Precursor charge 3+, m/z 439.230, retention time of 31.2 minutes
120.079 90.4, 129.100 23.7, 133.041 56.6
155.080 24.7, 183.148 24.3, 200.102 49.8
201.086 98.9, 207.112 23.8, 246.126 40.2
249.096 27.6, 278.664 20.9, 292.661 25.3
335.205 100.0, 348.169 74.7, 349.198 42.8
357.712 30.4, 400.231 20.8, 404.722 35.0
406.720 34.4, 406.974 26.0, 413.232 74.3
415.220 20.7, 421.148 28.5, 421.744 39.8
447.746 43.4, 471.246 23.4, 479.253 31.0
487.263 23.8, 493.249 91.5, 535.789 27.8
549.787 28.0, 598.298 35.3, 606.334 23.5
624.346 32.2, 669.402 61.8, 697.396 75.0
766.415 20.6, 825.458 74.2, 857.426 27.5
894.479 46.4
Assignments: 133.041: imm C(cam); 200.102: y2-H2O; 201.086: y2-NH3; 292.661: b5++; 349.198: b6++; 400.231: b3; 404.722: b7-NH3++; 413.232: b7++; 487.263: b4; 493.249: b8++; 549.787: b9++; 669.402: a6; 697.396: b6; 825.458: b7
Ranked matches:
#1 KRDSPIQC[Carbamidomethyl]IQA, 0.99
Share of listed intensity explained: 45%; Bond coverage: 7 of 10; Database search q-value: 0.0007; Organism: Homo sapiens; Measured neutral mass: 1314.668 Da

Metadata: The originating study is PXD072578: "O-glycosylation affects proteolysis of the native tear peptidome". The sample was prepared from Homo sapiens. Recorded for this sample: material: tear fluid; extract: endogenous peptides (10 kDa filtrate). No digest: the peptides were measured without adding a protease. Acquisition: HCD on Orbitrap Eclipse.